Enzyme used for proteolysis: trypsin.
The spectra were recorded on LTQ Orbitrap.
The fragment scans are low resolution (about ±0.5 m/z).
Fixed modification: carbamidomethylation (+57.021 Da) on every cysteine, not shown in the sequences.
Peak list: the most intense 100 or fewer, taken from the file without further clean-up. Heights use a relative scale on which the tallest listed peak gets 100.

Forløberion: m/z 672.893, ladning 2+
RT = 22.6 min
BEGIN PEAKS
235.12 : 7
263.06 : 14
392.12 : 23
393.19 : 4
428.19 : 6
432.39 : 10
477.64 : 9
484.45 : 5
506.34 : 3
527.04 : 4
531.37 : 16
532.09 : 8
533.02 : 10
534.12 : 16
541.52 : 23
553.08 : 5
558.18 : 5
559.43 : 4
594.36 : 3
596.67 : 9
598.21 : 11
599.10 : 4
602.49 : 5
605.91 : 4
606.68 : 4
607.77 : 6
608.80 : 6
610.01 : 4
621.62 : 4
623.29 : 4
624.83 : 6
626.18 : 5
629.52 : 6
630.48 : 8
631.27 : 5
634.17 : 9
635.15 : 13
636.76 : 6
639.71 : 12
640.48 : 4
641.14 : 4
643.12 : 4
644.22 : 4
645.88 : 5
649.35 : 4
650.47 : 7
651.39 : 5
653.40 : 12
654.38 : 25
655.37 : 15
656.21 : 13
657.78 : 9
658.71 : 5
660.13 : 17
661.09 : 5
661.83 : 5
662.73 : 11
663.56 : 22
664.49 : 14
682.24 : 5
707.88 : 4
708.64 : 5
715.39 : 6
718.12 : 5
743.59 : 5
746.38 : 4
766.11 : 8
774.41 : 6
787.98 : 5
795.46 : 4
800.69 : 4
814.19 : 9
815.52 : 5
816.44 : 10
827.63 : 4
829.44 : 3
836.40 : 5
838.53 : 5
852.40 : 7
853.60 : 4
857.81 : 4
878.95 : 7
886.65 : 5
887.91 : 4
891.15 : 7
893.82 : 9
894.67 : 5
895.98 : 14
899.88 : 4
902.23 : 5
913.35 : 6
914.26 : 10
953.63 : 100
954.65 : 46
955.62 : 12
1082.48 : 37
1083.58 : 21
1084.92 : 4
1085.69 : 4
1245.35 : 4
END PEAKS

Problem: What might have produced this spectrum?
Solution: VYEPILVVGLDK - 0.99

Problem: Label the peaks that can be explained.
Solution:
m/z 235.12: a(2)
m/z 263.06: b(2)
m/z 392.12: b(3)
m/z 393.19: b(3) M+1
m/z 432.39: y(4)
m/z 477.64: y(9)²⁺
m/z 531.37: y(5)
m/z 715.39: b(6)
m/z 814.19: b(7)
m/z 838.53: y(8)-H2O
m/z 913.35: b(8)
m/z 953.63: y(9)
m/z 954.65: y(9) M+1
m/z 1082.48: y(10)

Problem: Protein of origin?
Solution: 40S ribosomal protein S16 (LEL_02324, A0A162KRN6, Akanthomyces lecanii), residues 47 to 58.

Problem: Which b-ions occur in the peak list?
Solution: b2, b3, b6, b7 and b8.

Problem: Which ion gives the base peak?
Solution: The ion at m/z 953.63 is y(9), corresponding to the last 9 residues (PILVVGLDK), charge 1+.